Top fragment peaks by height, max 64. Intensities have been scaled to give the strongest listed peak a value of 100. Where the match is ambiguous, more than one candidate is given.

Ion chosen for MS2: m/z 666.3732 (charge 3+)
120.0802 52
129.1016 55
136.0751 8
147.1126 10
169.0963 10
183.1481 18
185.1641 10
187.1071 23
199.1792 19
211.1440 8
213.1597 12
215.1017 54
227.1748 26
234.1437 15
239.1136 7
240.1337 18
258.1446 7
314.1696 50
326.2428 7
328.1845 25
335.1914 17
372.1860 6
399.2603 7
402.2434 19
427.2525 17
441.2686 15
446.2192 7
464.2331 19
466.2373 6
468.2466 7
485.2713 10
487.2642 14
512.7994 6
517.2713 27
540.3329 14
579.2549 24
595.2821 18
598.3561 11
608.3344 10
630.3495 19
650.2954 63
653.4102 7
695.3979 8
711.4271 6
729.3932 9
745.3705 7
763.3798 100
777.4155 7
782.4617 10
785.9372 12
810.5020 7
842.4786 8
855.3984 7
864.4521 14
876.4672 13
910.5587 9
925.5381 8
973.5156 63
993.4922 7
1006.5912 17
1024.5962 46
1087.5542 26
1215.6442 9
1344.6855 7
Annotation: y1 +K 147.1126 | y2 +S 234.1437 | y3 +T 335.1914 | y4 +E 464.2331 | y5 +D 579.2549 | y6 +A 650.2954 | y7 +L 763.3798 | y8 +L 876.4672 | y9 +P 973.5156 | y9 2+ 487.2642 | y10 +N 1087.5542 | y11 +K 1215.6442 | y11 2+ 608.3344 | y12 +E 1344.6855 | y13 2+ +L 729.3932 | y14 2+ +L 785.9372 | y15 2+ +L 842.4786 | b2 +VD 215.1017 | b3 +V 314.1696 | b4 +L 427.2525 | b5 +L 540.3329 | b6 +L 653.4102 | b7 +E 782.4617 | b8 +K 910.5587 | b9 +N 1024.5962 | b9 2+ 512.7994 | y1-H2O 129.1016 | y4-H2O 446.2192 | y7-H2O 745.3705 | y14-NH3 2+ 777.4155 | b9-H2O 1006.5912 | a2 187.1071 | a4 399.2603 | internal-PL-CO 183.1481 | internal-VL-CO 185.1641 | internal-LL-CO 199.1792 | internal-PL 211.1440 | internal-VL 213.1597 | internal-LL 227.1748 | internal-EK-H2O 240.1337 | internal-EK 258.1446 | internal-VLL 326.2428 | internal-DVL 328.1845 | internal-EKN 372.1860 | internal-DVLL 441.2686 | internal-LEKN 485.2713
Call: VDVLLLEKNPLLADETSK
Confidence: 99%
Could also be: none found
Chemical formula: C89H153N21O30
Calculated monoisotopic mass: 1996.1092 Da
Cleavages seen: 16 of 17
Observed mass: 1996.098 Da
Residues the ladder does not order: V1-D2

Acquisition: Digestion protease: trypsin. Fragmentation was carried out by HCD, with Orbitrap Exploris 480 as the instrument.